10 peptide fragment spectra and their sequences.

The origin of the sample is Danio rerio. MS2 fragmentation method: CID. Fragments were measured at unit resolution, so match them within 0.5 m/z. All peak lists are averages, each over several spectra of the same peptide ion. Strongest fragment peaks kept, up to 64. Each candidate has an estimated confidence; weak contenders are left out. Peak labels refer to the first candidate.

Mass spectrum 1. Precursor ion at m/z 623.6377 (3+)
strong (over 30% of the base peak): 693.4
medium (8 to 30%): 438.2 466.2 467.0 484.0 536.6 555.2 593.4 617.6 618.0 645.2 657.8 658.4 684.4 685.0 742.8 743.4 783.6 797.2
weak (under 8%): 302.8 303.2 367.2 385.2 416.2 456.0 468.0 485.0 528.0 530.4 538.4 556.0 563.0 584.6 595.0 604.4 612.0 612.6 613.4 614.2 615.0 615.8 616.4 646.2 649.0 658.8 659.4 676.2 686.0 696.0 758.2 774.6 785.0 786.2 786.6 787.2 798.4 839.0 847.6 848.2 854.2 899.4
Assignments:
ion	m/z
y2	303.2
y3	416.2
y5	645.2
y6	758.2
y9^2	536.6
y10^2	593.4
y11^2	657.8
y12^2	693.4
y13^2	742.8
b4	385.2
b5	484.0
b6	555.2
b8	797.2
b9	854.2
b15^2	783.6
b5-H2O	466.2
b7 or y12-H2O^2	684.4
prec-H2O^3	617.6
b5+i	485.0
Proposed peptide: Q(-17.03)ADSVAELGEQIDNLQR, probability 0.99
Modifications: cyclisation to pyroglutamate on Q1; Elemental formula: C77H125N23O31; Calculated mass: 1867.8912 Da; Matched intensity: 54%

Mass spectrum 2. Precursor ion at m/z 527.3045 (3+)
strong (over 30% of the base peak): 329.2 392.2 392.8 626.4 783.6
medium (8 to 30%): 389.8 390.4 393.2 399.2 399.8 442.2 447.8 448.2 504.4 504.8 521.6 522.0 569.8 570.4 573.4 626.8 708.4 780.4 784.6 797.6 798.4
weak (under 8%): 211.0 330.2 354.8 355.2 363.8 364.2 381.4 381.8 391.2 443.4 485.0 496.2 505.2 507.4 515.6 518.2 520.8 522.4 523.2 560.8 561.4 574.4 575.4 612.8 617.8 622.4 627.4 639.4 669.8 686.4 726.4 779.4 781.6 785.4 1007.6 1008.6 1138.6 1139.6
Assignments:
ion	m/z
y3	329.2
y4	442.2
y5	573.4
y6	686.4
y7	783.6
y7^2	392.2
b6	639.4
b7	726.4
b7^2	363.8
b8	797.6
b8^2	399.2
b9^2	447.8
b10	1007.6
b10^2	504.4
b11	1138.6
b11^2	569.8
b12^2	626.4
b5-H2O	507.4
b6-NH3	622.4
b7-H2O	708.4
b8-H2O^2	390.4
prec-H2O^3	521.6
y4+i	443.4
y5+i	574.4
y7+i	784.6
b8+i	798.4
b10+i	1008.6
Proposed peptide: LQGLLNSAPLMLPGR, probability 0.99
Modifications: none; Elemental formula: C70H122N20O19S; Calculated mass: 1578.8916 Da; Matched intensity: 62%

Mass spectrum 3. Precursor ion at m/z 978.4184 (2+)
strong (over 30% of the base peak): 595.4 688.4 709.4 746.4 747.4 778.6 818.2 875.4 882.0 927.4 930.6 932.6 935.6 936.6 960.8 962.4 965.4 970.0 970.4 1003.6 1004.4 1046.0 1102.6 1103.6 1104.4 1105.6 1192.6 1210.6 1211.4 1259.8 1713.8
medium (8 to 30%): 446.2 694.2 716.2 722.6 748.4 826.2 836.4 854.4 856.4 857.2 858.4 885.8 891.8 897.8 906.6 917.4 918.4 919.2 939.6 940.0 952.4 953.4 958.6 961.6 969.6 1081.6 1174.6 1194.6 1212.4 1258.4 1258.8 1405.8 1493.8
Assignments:
ion	m/z
y6	746.4
y7	875.4
y8	1003.6
y9	1102.6
y11	1258.8
y12	1405.8
b8	854.4
b10	1081.6
b11	1210.6
b4-H2O	446.2
b8-H2O	836.4
b11-H2O	1192.6
prec-H2O^2	969.6
y9+i	1103.6
b11+i	1211.4
Proposed peptide: C(+57.02)SSESFGVVQEPMNC(+57.02)PK, probability 0.90
Modifications: carbamidomethylation on C1 and carbamidomethylation on C15; Elemental formula: C80H126N22O29S3; Calculated mass: 1954.8223 Da; Matched intensity: 29%

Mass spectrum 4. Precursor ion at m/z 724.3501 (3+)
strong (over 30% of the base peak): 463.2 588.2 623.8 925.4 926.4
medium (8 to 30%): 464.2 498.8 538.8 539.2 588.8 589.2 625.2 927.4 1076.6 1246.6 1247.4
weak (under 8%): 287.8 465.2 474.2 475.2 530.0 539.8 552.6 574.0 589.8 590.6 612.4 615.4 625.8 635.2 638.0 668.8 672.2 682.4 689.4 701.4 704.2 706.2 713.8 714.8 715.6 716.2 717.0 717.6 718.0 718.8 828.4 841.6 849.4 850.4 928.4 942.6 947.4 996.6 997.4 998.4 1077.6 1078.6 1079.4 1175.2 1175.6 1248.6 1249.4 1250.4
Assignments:
ion	m/z
y7	828.4
y8	925.4
y8^2	463.2
y9	996.6
y9^2	498.8
b8	947.4
b9	1076.6
b9^2	538.8
b10	1175.6
b10^2	588.2
b11	1246.6
b11^2	623.8
b15^2	849.4
b17^2	942.6
y8+i	926.4
y9+i	997.4
b9+i	1077.6
b11+i	1247.4
Proposed peptide: APLM(+15.99)M(+15.99)EEIEVAPPQEGEIR, probability 0.90
Modifications: oxidation on M4 and oxidation on M5; Elemental formula: C92H151N23O33S2; Calculated mass: 2170.0286 Da; Matched intensity: 61%

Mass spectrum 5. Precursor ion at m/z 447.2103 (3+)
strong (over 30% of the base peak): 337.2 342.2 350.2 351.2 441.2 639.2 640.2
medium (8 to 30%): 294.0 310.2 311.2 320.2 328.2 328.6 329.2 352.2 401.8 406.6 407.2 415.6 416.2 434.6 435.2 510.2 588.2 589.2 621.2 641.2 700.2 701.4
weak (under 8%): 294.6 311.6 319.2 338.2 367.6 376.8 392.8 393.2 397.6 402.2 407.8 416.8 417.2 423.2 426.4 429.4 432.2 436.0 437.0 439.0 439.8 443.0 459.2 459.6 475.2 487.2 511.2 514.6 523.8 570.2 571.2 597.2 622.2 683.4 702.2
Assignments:
ion	m/z
y2	294.0
y3	423.2
y4	510.2
y5	639.2
y5^2	320.2
b4	487.2
b6^2	351.2
b7^2	415.6
b6-H2O^2	342.2
prec-H2O^3	441.2
y4+i	511.2
y5+i	640.2
Proposed peptide: FHSDTIESEFK, probability 0.99
Modifications: none; Elemental formula: C60H86N14O21; Calculated mass: 1338.6092 Da; Matched intensity: 47%; Organism: Danio rerio

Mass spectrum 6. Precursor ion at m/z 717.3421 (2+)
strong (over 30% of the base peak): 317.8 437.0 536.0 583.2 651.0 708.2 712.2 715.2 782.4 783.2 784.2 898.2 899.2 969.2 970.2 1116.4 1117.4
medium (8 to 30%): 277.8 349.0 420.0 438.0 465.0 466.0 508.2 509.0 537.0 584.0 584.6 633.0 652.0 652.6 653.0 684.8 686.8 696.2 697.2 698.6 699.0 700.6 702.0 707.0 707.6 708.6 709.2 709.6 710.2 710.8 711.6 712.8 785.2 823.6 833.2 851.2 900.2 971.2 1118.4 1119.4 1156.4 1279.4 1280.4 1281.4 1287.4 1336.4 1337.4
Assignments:
ion	m/z
y2	277.8
y3	349.0
y4	420.0
y5	583.2
y6	696.2
y7	783.2
y8	898.2
y9	969.2
y10	1116.4
y11	1279.4
y12	1336.4
b3	317.8
b4	465.0
b5	536.0
b6	651.0
b8	851.2
b11	1156.4
b12	1287.4
b6-H2O	633.0
b8-H2O	833.2
a4	437.0
prec-H2O^2	708.2
b5+i	537.0
b6+i	652.0
y7+i	784.2
y8+i	899.2
y9+i	970.2
y10+i	1117.4
y11+i	1280.4
y12+i	1337.4
Proposed peptide: PGYFADSLYAAMK, probability 0.99
Modifications: none; Elemental formula: C67H96N14O19S; Calculated mass: 1432.6697 Da; Matched intensity: 62%

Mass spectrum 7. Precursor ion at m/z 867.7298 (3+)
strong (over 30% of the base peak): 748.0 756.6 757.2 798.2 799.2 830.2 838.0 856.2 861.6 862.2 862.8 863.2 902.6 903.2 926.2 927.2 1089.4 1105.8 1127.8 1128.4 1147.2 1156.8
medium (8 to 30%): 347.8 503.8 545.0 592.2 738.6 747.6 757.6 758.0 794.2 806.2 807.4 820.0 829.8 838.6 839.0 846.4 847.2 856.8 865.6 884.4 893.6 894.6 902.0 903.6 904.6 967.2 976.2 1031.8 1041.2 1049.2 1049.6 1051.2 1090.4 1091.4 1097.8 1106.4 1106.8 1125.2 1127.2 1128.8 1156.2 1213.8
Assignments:
ion	m/z
y6	798.2
y7	926.2
y8	1089.4
y12^2	738.6
y19^2	1127.8
b3	347.8
b14^2	756.6
b15^2	838.0
b16^2	902.6
b17^2	976.2
b18^2	1049.2
b19^2	1105.8
b20^2	1156.8
b21^2	1213.8
prec-H2O^3	861.6
y6+i	799.2
y7+i	927.2
y8+i	1090.4
Proposed peptide: M(+15.99)EAPPHIFSVSDNAYQFM(+15.99)LTDR, probability 0.90
Modifications: oxidation on M1 and oxidation on M18; Elemental formula: C114H169N29O37S2; Calculated mass: 2600.1676 Da; Matched intensity: 41%

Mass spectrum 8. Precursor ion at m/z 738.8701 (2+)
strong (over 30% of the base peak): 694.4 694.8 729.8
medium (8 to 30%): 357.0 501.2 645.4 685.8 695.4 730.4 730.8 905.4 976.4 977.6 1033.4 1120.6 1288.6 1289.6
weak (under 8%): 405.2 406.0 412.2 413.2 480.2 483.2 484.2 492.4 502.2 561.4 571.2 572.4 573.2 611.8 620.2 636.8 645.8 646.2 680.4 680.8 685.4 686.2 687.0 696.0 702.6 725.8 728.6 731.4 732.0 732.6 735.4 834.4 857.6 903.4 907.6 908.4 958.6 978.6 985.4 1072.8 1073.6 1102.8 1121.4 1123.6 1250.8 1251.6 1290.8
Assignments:
ion	m/z
y4	357.0
y6	501.2
y7	572.4
y8	685.4
y11	985.4
b4	405.2
b5	492.4
b6	620.2
b9	905.4
b10	976.4
b11	1033.4
b12	1120.6
b14	1288.6
y6-H2O	483.2
prec-H2O^2	729.8
y6+i	502.2
b10+i	977.6
b12+i	1121.4
b14+i	1289.6
Proposed peptide: FSGISQGDLAGSPAVA, probability 0.99
Modifications: none; Elemental formula: C64H101N17O23; Calculated mass: 1475.7256 Da; Matched intensity: 31%; Organism: Danio rerio

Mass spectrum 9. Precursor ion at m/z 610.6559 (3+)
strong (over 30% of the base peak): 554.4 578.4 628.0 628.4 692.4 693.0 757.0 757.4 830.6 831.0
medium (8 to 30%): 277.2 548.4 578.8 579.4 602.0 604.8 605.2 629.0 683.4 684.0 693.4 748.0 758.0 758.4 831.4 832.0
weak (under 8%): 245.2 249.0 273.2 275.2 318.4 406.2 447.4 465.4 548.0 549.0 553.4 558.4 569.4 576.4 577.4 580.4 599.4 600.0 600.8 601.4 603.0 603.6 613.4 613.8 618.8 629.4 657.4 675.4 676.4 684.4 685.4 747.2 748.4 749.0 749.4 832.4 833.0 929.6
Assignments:
ion	m/z
y2	275.2
y8	929.6
y8^2	465.4
y10^2	578.4
y11^2	628.0
y12^2	692.4
y13^2	757.0
y14^2	830.6
y14^3	554.4
b4	447.4
b5	576.4
b6	675.4
y12-H2O^2	683.4
y13-H2O^2	748.0
b6-H2O	657.4
prec-H2O^3	604.8
b5+i	577.4
b6+i	676.4
Proposed peptide: GLFEEVPEPLSEVEKK, probability 0.99
Modifications: none; Elemental formula: C83H132N18O28; Calculated mass: 1828.9458 Da; Matched intensity: 48%

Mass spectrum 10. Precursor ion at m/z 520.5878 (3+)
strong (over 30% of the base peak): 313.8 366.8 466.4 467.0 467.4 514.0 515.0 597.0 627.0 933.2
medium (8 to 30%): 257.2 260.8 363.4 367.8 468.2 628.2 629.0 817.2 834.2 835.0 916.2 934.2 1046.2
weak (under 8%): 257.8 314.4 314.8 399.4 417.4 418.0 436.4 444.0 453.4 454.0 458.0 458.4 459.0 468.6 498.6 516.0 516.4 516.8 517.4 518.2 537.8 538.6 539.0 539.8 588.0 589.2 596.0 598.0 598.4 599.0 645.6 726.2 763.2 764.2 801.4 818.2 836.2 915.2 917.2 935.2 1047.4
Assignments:
ion	m/z
y4	366.8
y5	514.0
y6	627.0
y6^2	313.8
y7	726.2
y7^2	363.4
b7	763.2
b8	834.2
b9	933.2
b9^2	467.0
b10	1046.2
b11^2	597.0
b12^2	645.6
b9-H2O	915.2
b9-NH3	916.2
y4+i	367.8
y5+i	515.0
b9-NH3+i	917.2
b9+i	934.2
Proposed peptide: LDANSFDAVIFPGGH, probability 0.90
Modifications: none; Elemental formula: C71H102N18O22; Calculated mass: 1558.7416 Da; Matched intensity: 61%; Organism: Danio rerio